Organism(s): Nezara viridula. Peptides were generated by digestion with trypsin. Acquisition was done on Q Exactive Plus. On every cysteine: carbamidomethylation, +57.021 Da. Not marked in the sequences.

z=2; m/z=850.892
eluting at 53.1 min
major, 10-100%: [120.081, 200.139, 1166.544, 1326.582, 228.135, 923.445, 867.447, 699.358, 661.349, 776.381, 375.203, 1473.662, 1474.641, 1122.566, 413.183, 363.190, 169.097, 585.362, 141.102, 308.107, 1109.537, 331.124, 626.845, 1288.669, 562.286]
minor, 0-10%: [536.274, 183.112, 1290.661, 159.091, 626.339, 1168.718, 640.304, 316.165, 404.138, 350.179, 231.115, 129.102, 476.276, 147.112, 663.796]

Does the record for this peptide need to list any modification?
The answer is no.

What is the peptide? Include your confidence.
NLFCGWFDANLSEK
How sure: almost certain

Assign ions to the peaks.
y1 147.112
y3 363.190
y4 476.276
y6 661.349
y7 776.381
y8 923.445
y9 1109.537
y10 1166.544
y11 1326.582
y11^2 663.796
y12 1473.662
b2 228.135
b3 375.203
y1-H2O 129.102
a2 200.139
int. FC 308.107
int. CGW 404.138
imm F 120.081
imm W 159.091

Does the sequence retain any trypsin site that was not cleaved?
Zero missed sites.

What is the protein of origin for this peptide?
Phosphoglycerate mutase (NEZAVI_LOCUS536, A0A9P0E643), residues 44 to 57.

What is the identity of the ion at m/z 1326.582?
For m/z 1326.582, the assignment is y11: the last 11 residues (CGWFDANLSEK), charge 1+.

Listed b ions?
b2 and b3.